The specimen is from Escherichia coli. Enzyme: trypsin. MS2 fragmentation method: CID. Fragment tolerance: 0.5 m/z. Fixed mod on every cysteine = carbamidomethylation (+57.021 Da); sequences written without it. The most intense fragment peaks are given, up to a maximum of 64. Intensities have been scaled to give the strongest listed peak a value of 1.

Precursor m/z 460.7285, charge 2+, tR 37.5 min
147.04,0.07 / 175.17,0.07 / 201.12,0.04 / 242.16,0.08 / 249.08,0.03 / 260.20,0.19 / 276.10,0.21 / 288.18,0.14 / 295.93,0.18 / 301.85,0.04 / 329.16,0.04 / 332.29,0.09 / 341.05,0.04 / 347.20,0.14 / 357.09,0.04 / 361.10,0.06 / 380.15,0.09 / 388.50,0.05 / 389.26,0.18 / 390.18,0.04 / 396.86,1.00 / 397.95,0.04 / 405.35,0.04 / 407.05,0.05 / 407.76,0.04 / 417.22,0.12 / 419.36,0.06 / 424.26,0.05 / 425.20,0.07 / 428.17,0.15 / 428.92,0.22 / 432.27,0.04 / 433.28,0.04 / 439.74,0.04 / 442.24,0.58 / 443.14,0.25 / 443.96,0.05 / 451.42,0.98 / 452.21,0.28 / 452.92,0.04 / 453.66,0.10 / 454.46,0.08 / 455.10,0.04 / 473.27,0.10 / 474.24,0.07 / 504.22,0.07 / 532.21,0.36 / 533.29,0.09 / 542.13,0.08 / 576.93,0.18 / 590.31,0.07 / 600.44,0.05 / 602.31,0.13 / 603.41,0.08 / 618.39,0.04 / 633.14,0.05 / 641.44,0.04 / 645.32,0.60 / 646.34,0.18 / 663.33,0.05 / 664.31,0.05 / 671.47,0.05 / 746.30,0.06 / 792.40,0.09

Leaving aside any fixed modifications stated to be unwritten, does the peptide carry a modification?
Yes, it has oxidation on M3.

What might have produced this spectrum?
GAM(ox)LDELR, very strong, 99%

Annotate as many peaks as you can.
175.17	y1
276.10	b3
288.18	y2
389.26	b4
390.18	b4 M+1
396.86	y6++
417.22	y3
451.42	p-H2O++
504.22	b5
532.21	y4
533.29	y4 M+1
633.14	b6
645.32	y5
646.34	y5 M+1
746.30	b7
792.40	y6

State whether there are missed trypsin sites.
None present.